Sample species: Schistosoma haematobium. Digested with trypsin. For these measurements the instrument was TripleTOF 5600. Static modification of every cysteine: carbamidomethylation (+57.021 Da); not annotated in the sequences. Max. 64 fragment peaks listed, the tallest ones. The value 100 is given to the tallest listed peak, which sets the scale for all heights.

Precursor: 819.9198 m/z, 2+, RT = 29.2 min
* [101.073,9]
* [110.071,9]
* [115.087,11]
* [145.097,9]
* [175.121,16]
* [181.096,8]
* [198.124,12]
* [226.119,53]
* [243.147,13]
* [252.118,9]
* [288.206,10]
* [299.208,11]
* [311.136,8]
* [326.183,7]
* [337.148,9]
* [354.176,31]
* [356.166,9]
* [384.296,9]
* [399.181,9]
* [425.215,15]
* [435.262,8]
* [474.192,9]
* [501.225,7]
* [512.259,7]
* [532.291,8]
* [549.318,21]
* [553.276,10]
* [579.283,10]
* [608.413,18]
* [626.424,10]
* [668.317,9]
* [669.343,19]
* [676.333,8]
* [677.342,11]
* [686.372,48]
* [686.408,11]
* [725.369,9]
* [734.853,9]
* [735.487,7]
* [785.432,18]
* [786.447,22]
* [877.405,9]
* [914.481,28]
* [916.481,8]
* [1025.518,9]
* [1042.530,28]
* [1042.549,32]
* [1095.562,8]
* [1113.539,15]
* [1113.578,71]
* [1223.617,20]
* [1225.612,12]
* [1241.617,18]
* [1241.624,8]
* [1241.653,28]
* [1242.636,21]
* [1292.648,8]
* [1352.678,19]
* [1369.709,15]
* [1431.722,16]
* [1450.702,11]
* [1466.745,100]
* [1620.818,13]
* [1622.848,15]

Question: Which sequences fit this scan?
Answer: ATPQQAQEVHNFLR [99%]

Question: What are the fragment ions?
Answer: 101.073 [immonium Q] | 110.071 [immonium H] | 145.097 [a2] | 175.121 [y1] | 198.124 [int PQ-CO] | 226.119 [int PQ] | 288.206 [y2] | 399.181 [int HNF] | 425.215 [int PQQA] | 532.291 [y4-NH3] | 549.318 [y4] | 553.276 [int PQQAQ] | 579.283 [b6-H2O] | 669.343 [y5-NH3] | 676.333 [b12^2] | 686.372 [y5] | 725.369 [b7] | 785.432 [y6] | 914.481 [y7] | 1025.518 [y8-NH3] | 1042.549 [y8] | 1095.562 [y9-H2O] | 1113.578 [y9] | 1223.617 [y10-H2O] | 1241.653 [y10] | 1352.678 [y11-NH3] | 1369.709 [y11] | 1466.745 [y12]

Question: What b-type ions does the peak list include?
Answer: b7 and b12.

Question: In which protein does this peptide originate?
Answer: Triosephosphate isomerase (TPI1_1, A5A6F9), residues 180 to 193.

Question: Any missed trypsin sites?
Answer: The peptide contains none.

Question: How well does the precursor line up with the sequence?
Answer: The m/z calculates to 819.9210, so the error is -1.4 ppm.